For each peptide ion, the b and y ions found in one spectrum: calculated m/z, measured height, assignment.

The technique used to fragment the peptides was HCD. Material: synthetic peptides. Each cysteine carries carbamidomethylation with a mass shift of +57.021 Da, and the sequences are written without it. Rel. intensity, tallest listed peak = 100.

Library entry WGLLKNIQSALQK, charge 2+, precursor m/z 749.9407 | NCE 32
(147.113, 27) y1;
(244.108, 87) b2;
(275.171, 35) y2;
(357.192, 100) b3;
(388.255, 25) y3;
(459.293, 16) y4;
(470.276, 20) b4;
(477.282, 3) b8^2;
(515.306, 16) y9^2;
(520.798, 6) b9^2;
(546.325, 33) y5;
(556.317, 8) b10^2;
(571.848, 18) y10^2;
(598.371, 9) b5;
(612.859, 3) b11^2;
(628.390, 18) y11^2;
(656.901, 32) y12^2;
(674.383, 29) y6;
(676.888, 3) b12^2;
(712.414, 12) b6;
(787.467, 25) y7;
(825.498, 18) b7;
(901.510, 88) y8;
(953.557, 11) b8;
(1029.605, 67) y9;
(1040.589, 6) b9;
(1111.626, 19) b10;
(1142.689, 28) y10;
(1224.710, 22) b11;
(1255.773, 4) y11;
(1312.795, 6) y12;
(1352.769, 7) b12

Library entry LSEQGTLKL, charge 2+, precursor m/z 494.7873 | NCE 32
(132.102, 13) y1;
(201.123, 29) b2;
(260.197, 37) y2;
(330.166, 3) b3;
(330.208, 2) y6^2;
(373.281, 12) y3;
(429.240, 2) b8^2;
(438.245, 2) y8^2;
(458.225, 3) b4;
(474.329, 6) y4;
(515.246, 1) b5;
(531.350, 33) y5;
(616.294, 8) b6;
(659.409, 22) y6;
(729.378, 2) b7;
(788.451, 46) y7;
(857.473, 14) b8;
(875.483, 100) y8

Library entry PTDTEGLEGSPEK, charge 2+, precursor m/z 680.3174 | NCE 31
(147.113, 19) y1;
(199.108, 52) b2;
(276.155, 5) y2;
(314.135, 49) b3;
(373.208, 86) y3;
(415.182, 21) b4;
(460.240, 16) y4;
(517.262, 52) y5;
(544.225, 20) b5;
(601.246, 7) b6;
(631.791, 1) y12^2;
(646.304, 41) y6;
(714.330, 9) b7;
(759.388, 15) y7;
(816.410, 97) y8;
(843.373, 9) b8;
(900.395, 4) b9;
(945.452, 44) y9;
(987.427, 8) b10;
(1046.500, 52) y10;
(1161.527, 100) y11;
(1213.522, 2) b12;
(1262.575, 82) y12

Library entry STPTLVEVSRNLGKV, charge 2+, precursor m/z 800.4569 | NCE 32
(118.086, 1) y1;
(189.087, 7) b2;
(246.181, 8) y2;
(286.140, 2) b3;
(303.203, 11) y3;
(387.187, 6) b4;
(416.287, 2) y4;
(500.271, 6) b5;
(550.825, 4) y10^2;
(599.340, 2) b6;
(607.367, 8) y11^2;
(657.891, 5) y12^2;
(686.431, 5) y6;
(706.417, 100) y13^2;
(728.383, 2) b7;
(756.941, 3) y14^2;
(773.463, 22) y7;
(872.531, 23) y8;
(1001.574, 60) y9;
(1070.584, 2) b10;
(1100.642, 54) y10;
(1213.726, 17) y11;
(1297.711, 7) b12;
(1314.774, 10) y12;
(1354.733, 4) b13;
(1411.827, 14) y13

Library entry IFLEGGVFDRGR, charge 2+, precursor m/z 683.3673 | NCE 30
(175.119, 23) y1;
(232.140, 23) y2;
(261.160, 96) b2;
(374.244, 21) b3;
(375.206, 3) y6^2;
(388.242, 100) y3;
(403.717, 2) y7^2;
(432.228, 85) y8^2;
(496.749, 14) y9^2;
(503.286, 11) b4;
(553.291, 59) y10^2;
(617.329, 7) b6;
(626.825, 61) y11^2;
(650.337, 3) y5;
(716.398, 7) b7;
(806.427, 7) y7;
(863.448, 24) y8;
(978.493, 16) b9;
(992.491, 17) y9;
(1105.575, 16) y10;
(1191.616, 3) b11